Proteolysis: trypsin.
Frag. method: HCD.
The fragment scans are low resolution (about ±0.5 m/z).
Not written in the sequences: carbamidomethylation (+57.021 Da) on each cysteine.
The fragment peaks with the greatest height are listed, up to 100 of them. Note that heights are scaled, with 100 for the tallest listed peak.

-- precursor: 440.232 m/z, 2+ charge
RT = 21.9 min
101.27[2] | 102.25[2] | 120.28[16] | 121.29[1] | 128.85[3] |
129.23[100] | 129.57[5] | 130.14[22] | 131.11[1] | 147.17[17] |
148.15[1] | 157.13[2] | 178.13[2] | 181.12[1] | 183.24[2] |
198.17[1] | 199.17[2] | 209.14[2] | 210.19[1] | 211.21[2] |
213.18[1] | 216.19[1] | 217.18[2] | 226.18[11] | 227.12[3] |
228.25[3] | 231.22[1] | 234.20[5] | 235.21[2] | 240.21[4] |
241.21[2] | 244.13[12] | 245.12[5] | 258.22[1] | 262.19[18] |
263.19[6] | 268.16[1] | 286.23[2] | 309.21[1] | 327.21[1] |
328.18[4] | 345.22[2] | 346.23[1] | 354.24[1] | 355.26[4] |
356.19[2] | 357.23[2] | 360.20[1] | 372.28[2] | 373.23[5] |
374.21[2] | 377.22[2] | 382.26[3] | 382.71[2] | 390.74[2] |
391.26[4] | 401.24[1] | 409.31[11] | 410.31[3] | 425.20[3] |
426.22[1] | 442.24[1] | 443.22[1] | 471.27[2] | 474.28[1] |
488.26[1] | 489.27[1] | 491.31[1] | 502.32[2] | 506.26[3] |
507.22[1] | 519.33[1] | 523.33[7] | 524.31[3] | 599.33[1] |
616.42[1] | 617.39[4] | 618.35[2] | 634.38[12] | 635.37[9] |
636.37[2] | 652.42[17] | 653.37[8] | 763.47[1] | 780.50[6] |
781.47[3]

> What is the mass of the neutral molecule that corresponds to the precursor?
878.449 Da, i.e. (m/z − 1.00728) × 2.

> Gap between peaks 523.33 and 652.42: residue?
Difference 129.09, in line with glutamate (E) (residue mass 129.04).

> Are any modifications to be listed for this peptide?
No, nothing to report.

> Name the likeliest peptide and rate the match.
VKENFDK
Estimated probability: 90%

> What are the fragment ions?
y1 at 147.17, y2 at 262.19, y3 at 409.31, y4 at 523.33, y5 at 652.42, y6 at 780.50, b2 at 228.25, y1-H2O at 129.23, y2-H2O at 244.13, y4-NH3 at 506.26, y5-H2O at 634.38, b2-NH3 at 211.21, F immonium at 120.28, y3 iso1 at 410.31, y4-NH3 iso1 at 507.22, y4 iso1 at 524.31, y5 iso1 at 653.37, y6 iso1 at 781.47

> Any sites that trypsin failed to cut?
1; cleavage was missed after K2.

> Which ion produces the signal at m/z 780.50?
What appears at m/z 780.50 is y6, namely the last 6 residues (KENFDK), charge 1+.